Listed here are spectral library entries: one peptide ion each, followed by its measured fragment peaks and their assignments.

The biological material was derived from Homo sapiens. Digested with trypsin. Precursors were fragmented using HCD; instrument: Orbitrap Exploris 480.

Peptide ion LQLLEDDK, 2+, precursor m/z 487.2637
120.081:0.253
129.102:0.290 (y1-18)
130.086:0.103 (y1-17)
131.118:0.716
147.113:0.229 (y1)
199.181:0.137 (int. LL-28)
208.097:0.115
225.123:0.269 (b2-17)
227.175:0.155 (int. LL)
242.150:0.688 (b2)
243.134:0.124 (int. LE)
262.140:0.513 (y2)
338.208:0.044 (b3-17)
342.093:0.047 (int. EDD-18)
355.234:0.086 (b3)
356.219:0.043 (int. LLE)
360.105:0.052 (int. EDD)
377.167:0.367 (y3)
421.716:0.144 (y7-18^2)
469.199:0.046
471.245:0.040 (int. LLED)
473.189:0.068 (int. LEDD)
506.209:0.383 (y4)
506.255:0.024
517.273:0.071
581.292:0.044
586.273:0.055
601.284:0.035 (y5-18)
618.320:0.058
619.293:0.494 (y5)
630.357:0.023
696.323:0.018
714.372:0.032 (y6-18)
721.320:0.017
731.410:0.066
732.378:1.000 (y6)
738.333:0.017
832.350:0.020
842.427:0.056 (y7-18)
843.410:0.348 (y7-17)
860.442:0.140 (y7)
Estimated confidence: 99%

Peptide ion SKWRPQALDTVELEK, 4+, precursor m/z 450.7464
120.081:0.364
129.102:1.000 (y1-18)
130.065:0.296
130.086:0.221 (y1-17)
147.113:0.402 (y1)
198.070:0.197
201.124:0.079 (int. TV)
215.139:0.157
216.133:0.130 (b2)
240.135:0.094
258.145:0.312 (y2-18)
276.155:0.223 (y2)
380.209:0.051
389.240:0.140 (y3)
391.194:0.147
395.103:0.081
395.219:0.054
408.192:0.292
427.735:0.160 (b7^2)
470.280:0.122
484.279:0.125 (b8^2)
500.272:0.309 (y4-18)
518.282:0.525 (y4)
541.790:0.338 (b9^2)
592.315:0.206 (b10^2)
617.350:0.051 (y5)
641.846:0.036 (b11^2)
659.306:0.106
662.348:0.047
677.345:0.142
689.363:0.055
700.315:0.046
718.326:0.140
752.424:0.047
783.429:0.028 (b6)
787.424:0.086
854.467:0.046 (b7)
855.468:0.048 (b7+i)
867.446:0.239
924.498:0.035
950.485:0.059
967.541:0.062 (b8)
968.498:0.046
1082.574:0.074 (b9)
1083.579:0.076 (b9+i)
1464.776:0.036
Estimated confidence: 99%

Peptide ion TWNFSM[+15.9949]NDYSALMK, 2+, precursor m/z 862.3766
120.081:0.201 (immonium F)
129.066:0.332
129.102:0.225 (y1-18)
132.081:0.262
147.113:0.223 (y1)
187.087:0.301
234.124:0.261 (int. NF-28)
260.139:1.000 (a2)
262.119:0.144 (int. NF)
278.153:0.231 (y2)
288.134:0.948 (b2)
301.130:0.117 (int. WN)
304.131:0.039
318.129:0.030
331.141:0.057
357.159:0.029
391.238:0.105 (y3)
402.177:0.233 (b3)
446.261:0.109
462.274:0.148 (y4)
464.147:0.032 (int. SM[+15.9949]ND)
549.255:0.039
549.306:0.222 (y5)
553.693:0.023
611.213:0.027
622.740:0.023
647.273:0.029
664.297:0.028
666.789:0.053
710.096:0.031
712.370:0.200 (y6)
724.526:0.024
725.260:0.025
785.276:0.031
796.407:0.026
821.447:0.056
827.398:0.105 (y7)
845.500:0.057
937.378:0.022
941.443:0.226 (y8)
950.488:0.074
1024.477:0.123 (y9-64)
1064.561:0.032
1080.597:0.029
1088.482:0.100 (y9)
1111.511:0.362 (y10-64)
1158.469:0.030
1164.620:0.028
1175.508:0.407 (y10)
1258.577:0.216 (y11-64)
1322.577:0.192 (y11)
1352.695:0.024
1355.608:0.060
1372.622:0.236 (y12-64)
1419.597:0.029 (y12-17)
1420.604:0.035 (y12-17+i)
1436.614:0.234 (y12)
1448.764:0.029
Estimated confidence: 99%